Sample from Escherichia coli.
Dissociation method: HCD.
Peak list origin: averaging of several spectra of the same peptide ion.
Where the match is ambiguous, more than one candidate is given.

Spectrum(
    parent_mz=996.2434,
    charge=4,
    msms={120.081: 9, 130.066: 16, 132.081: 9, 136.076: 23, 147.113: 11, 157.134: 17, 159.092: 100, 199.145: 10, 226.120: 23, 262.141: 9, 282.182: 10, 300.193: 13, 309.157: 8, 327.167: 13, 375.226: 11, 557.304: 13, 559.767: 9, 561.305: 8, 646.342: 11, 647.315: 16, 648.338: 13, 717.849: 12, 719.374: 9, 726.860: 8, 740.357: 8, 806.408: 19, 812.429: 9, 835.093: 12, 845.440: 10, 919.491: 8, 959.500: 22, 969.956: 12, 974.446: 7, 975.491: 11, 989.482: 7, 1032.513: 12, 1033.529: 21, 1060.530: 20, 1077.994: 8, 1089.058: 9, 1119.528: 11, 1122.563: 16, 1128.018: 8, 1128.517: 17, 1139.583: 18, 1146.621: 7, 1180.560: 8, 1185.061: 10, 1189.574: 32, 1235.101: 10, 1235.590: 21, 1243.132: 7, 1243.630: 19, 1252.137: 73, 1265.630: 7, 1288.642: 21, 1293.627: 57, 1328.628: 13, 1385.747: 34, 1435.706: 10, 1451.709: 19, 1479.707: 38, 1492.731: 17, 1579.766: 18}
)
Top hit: AIDTRPSAFYNGWPQTLNGPSGHEPAALNLSASWLDK
Reliability: almost certain
Mods: none; Order taken from the database: A1-R5, P6-A8, N11-G12, P14-Q15, G19-E24, P25-A27
Ion assignments:
120.081	imm. F
136.076	imm. Y
147.113	y1
157.134	a2
159.092	imm. W
226.120	internal PQ
262.141	y2
309.157	internal PQT-H2O
327.167	internal PQT
375.226	y3
557.304	b5
561.305	y4
647.315	b12(2+)
648.338	y5
719.374	y6
740.357	b13(2+)
806.408	y7
812.429	b8
835.093	y24(3+)
919.491	y8
959.500	b9
975.491	y19(2+)
1032.513	y20(2+)
1033.529	y9
1089.058	y21(2+)
1122.563	b10
1139.583	y22(2+)
1146.621	y10
1243.132	y24-H2O(2+)
1243.630	y24-NH3(2+)
1252.137	y24(2+)
1265.630	a12
1293.627	b12
1385.747	y13
1451.709	a13
1479.707	b13